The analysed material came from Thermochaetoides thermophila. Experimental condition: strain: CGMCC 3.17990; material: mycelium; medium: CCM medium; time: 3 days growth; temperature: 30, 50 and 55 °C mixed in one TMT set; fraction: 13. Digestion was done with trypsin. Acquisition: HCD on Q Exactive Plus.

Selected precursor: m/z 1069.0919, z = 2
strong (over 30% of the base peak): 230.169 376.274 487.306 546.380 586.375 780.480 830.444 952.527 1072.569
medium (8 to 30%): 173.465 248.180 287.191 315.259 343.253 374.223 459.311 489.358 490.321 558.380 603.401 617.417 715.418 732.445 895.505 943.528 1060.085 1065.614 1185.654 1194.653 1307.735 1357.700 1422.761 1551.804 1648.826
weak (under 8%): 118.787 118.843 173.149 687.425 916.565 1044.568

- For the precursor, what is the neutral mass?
  2136.169 Da, from (m/z − 1.00728) × 2.

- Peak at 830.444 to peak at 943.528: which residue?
  They sit 113.084 apart, and that matches leucine or isoleucine (L/I) (residue mass 113.084).

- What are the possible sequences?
  (+229.16)-GSLVEDIEIGDYAGIK(+229.16) 0.99

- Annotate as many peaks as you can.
  830.444 is b6 | 230.169 is whole tag | 376.274 is y1 | 780.480 is y5 | 1072.569 is b8 | 952.527 is y7 | 487.306 is b3 | 586.375 is b4 | 546.380 is y3 | 715.418 is b5 | 1357.700 is b11 | 943.528 is b7 | 1065.614 is y8 | 617.417 is y4 | 1307.735 is y10 | 1194.653 is y9 | 1060.085 is parent-H2O++ | 374.223 is b2 | 489.358 is y2 | 1185.654 is b9 | 459.311 is a3 | 1422.761 is y11 | 558.380 is a4 | 287.191 is b1 | 895.505 is y6 | 1551.804 is y12 | 1648.826 is b14 | 687.425 is a5 | 1044.568 is a8

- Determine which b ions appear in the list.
  b1, b2, b3, b4, b5, b6, b7, b8, b9, b11 and b14.

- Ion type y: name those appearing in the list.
  y1, y2, y3, y4, y5, y6, y7, y8, y9, y10, y11 and y12.

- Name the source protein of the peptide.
  alcohol dehydrogenase (CTHT_0004620, G0RXX4, Chaetomium thermophilum), residues 80 to 95.

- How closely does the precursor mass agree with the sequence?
  -1.3 ppm, based on a calculated m/z of 1069.0933.